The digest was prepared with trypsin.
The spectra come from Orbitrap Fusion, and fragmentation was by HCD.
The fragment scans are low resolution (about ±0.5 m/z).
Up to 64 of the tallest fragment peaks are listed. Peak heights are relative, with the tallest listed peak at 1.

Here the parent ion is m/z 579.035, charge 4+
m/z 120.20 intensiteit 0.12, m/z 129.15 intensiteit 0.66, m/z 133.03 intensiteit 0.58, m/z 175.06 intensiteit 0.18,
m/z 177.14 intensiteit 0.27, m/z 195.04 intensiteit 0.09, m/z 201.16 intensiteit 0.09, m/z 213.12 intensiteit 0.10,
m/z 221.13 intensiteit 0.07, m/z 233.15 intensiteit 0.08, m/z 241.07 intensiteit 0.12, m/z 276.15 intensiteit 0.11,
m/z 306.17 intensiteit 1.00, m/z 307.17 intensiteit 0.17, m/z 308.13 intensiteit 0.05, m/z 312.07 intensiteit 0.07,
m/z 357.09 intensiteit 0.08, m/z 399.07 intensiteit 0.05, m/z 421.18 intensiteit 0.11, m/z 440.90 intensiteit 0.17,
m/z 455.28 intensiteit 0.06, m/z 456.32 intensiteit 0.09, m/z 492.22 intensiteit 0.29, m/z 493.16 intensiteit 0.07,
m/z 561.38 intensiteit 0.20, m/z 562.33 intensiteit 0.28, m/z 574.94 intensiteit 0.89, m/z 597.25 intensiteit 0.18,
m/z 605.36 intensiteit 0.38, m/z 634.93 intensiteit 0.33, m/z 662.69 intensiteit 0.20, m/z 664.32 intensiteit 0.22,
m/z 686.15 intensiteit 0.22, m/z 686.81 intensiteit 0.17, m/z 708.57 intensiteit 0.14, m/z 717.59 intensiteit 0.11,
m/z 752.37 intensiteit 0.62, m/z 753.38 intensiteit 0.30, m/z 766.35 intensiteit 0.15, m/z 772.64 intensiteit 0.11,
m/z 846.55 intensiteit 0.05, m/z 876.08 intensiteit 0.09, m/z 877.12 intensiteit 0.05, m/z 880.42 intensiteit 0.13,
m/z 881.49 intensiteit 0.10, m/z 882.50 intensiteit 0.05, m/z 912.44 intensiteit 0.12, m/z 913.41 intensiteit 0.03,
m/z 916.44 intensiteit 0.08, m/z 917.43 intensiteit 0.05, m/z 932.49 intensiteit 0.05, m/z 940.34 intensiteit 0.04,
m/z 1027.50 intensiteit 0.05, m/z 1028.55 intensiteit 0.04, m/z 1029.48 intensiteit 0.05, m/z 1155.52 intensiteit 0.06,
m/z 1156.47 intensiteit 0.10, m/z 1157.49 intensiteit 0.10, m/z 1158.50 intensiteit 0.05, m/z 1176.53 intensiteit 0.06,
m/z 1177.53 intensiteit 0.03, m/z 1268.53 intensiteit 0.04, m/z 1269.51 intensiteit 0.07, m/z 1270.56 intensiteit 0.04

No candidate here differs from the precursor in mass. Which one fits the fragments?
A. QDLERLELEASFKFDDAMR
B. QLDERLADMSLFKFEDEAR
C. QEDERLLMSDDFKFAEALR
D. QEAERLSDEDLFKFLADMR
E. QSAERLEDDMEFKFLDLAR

QEAERLSDEDLFKFLADMR, listed as D.

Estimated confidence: 99%
Identified fragments: imm(F) at 120.20 | y1 at 175.06 | b2-NH3 at 241.07 | y2 at 306.17 | b3-NH3 at 312.07 | y3 at 421.18 | y7^2 at 440.90 | y4 at 492.22 | y4+i at 493.16 | b5-NH3 at 597.25 | y5 at 605.36 | b11-H2O^2 at 634.93 | y16^3 at 662.69 | y17^3 at 686.15 | b12^2 at 717.59 | y6 at 752.37 | y6+i at 753.38 | y7 at 880.42 | b8-NH3 at 912.44 | b8-NH3+i at 913.41 | y8 at 1027.50 | b10-H2O at 1155.52 | b10-NH3 at 1156.47 | b11-H2O at 1268.53 | b11-NH3 at 1269.51 | b11-NH3+i at 1270.56